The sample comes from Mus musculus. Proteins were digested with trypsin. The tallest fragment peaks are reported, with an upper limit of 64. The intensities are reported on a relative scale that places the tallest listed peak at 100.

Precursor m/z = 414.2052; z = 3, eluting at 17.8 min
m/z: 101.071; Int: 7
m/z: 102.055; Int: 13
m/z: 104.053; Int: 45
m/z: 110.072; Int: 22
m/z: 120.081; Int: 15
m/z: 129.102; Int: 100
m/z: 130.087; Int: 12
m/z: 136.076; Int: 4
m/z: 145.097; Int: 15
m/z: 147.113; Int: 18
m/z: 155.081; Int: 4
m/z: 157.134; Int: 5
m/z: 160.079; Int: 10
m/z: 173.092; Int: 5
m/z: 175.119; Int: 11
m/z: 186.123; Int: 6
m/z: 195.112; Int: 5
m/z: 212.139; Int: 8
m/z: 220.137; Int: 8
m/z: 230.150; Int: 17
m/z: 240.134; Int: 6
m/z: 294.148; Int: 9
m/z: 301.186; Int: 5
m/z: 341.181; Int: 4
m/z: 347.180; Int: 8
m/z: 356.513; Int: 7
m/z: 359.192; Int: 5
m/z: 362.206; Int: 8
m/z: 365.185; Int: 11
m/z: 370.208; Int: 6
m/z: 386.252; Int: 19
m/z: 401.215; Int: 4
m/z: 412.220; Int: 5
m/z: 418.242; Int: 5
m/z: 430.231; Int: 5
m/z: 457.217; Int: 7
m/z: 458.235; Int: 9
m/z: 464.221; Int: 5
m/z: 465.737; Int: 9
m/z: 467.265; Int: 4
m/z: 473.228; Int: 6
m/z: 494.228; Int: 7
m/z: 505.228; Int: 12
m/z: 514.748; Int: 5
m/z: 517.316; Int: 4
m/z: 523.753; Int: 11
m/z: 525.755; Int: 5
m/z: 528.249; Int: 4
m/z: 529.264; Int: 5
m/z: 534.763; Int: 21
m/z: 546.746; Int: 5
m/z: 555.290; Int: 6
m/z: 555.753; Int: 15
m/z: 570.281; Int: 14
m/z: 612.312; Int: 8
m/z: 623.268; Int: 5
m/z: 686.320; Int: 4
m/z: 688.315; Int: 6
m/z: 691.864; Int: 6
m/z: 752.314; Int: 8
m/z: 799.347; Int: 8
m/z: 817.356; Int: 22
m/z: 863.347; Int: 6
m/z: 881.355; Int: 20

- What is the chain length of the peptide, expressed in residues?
  A total of 12 residues.

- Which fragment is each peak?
  - 175.119: y1 +R
- 401.215: y3 +PE
- 458.235: y4 +G
- 555.290: y5 +P
- 612.312: y6 +G
- 534.763: y10^2+
- 570.281: y11^2+ +A
- 173.092: b2 +TA
- 686.320: b7
- 525.755: y10-H2O^2+
- 155.081: b2-H2O
- 145.097: a2
- 101.071: immonium Q
- 102.055: immonium E

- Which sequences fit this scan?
  TAGRQDGPGPER
Match confidence: very high
Not ruled out: n/a
Probably mixed in: MTKEEEEAM(+15.99)K (3+, m/z 414.52): y1 147.113, y2 294.148, y3 365.185, y4 494.228, y5 623.268, y6 752.314, y7 881.355